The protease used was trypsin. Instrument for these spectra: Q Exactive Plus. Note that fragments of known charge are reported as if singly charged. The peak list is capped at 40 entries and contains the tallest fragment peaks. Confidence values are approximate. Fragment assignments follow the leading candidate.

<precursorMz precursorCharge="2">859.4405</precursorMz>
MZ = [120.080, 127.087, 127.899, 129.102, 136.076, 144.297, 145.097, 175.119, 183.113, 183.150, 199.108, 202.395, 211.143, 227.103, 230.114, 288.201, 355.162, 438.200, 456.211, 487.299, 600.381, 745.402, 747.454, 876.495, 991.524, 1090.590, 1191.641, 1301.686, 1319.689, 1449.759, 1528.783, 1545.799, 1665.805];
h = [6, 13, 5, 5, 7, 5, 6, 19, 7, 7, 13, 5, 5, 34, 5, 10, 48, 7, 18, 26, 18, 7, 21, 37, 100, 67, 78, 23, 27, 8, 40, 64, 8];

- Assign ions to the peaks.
  175.12 y1 +R | 288.20 y2 +L | 487.30 y4 +AQ | 600.38 y5 +L | 747.45 y6 +F | 876.50 y7 +E | 991.52 y8 +D | 1090.59 y9 +V | 1191.64 y10 +T | 1319.69 y11 +Q | 1545.80 y13 +PE | 1301.69 y11-18 | 1528.78 y13-17 | 145.10 a2 | 199.11 int. PE-28 | 227.10 int. PE | 230.11 int. QT | 355.16 int. PEQ | 456.21 int. PEQT | 120.08 immonium F

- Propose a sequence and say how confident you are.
  1. TAPEQTVDEFLAQLR - 0.99

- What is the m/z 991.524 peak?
  m/z 991.524 is due to y8, that is, the last 8 residues (DEFLAQLR), charge 1+.

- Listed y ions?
  y1, y2, y4, y5, y6, y7, y8, y9, y10, y11 and y13.

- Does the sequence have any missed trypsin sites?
  No.

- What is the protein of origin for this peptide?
  Dimodular nonribosomal peptide synthase (dhbF_1, A0A2R4KQL0), residues 291 to 305; it is shared, with other genes numbering 9.